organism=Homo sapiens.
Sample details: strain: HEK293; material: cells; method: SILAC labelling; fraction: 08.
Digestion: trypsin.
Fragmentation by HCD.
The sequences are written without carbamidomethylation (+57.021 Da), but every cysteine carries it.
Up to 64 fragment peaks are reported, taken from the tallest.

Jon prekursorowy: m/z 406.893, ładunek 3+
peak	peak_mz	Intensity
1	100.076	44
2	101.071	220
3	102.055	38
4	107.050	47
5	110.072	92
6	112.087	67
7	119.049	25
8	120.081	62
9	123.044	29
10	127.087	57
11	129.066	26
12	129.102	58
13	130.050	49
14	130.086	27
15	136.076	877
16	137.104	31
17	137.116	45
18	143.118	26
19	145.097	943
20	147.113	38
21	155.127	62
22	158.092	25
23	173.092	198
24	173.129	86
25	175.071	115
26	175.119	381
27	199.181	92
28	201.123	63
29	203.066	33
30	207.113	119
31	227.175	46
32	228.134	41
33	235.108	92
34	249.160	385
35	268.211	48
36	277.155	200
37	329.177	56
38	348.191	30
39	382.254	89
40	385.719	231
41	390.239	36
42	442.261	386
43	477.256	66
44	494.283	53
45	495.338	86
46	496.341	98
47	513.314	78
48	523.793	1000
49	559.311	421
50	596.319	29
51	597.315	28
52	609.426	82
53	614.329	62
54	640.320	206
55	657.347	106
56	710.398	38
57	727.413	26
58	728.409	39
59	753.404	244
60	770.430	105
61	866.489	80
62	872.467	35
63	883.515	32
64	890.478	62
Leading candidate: TAYLLYYRR (99%)
Calculated mass: 1217.6557 Da
Intensity explained: 76%
Protein's organism: Homo sapiens
Order taken from the database: Y7-R8
Marked peaks: 112.09 immonium R-NH3, 136.08 immonium Y, 145.10 a2, 158.09 y1-NH3, 173.09 b2, 175.12 y1, 199.18 LL-CO internal, 207.11 AY-CO internal, 227.18 LL internal, 235.11 AY internal, 249.16 YL-CO internal, 277.16 YL internal, 329.18 y4(2+), 348.19 AYL internal, 385.72 y5(2+), 390.24 YLL internal, 442.26 y6(2+), 477.26 y3-NH3, 494.28 y3, 523.79 y7(2+), 559.31 y8(2+), 596.32 LYYR internal, 640.32 y4-NH3, 657.35 y4, 753.40 y5-NH3, 770.43 y5, 866.49 y6-NH3, 883.52 y6